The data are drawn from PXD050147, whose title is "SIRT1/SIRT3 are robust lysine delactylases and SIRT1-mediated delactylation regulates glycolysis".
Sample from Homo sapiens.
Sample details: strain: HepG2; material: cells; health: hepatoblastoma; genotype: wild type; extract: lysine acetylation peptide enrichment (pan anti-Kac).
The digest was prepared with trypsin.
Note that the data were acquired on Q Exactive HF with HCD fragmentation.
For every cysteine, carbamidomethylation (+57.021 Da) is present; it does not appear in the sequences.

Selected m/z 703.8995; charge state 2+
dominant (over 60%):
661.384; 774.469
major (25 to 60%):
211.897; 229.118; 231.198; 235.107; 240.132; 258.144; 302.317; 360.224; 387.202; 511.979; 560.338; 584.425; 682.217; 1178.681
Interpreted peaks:
- y(7), 774.469
- y(6), 661.384
- b(2), 229.118
- y(5), 560.338
- int SK[Acetyl]-H2O, 240.132
- y(3), 360.224
- y(10), 1178.681
- int FS, 235.107
- int SK[Acetyl], 258.144
Peptide: IDFSK[Acetyl]LTSLNVK (fairly confident)
Chemical formula: C64H107N15O20; Calculated mass: 1405.7817 Da; Error: +2.0 ppm; Bond coverage: 5 of 11; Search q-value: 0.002; Neutral mass: 1405.784 Da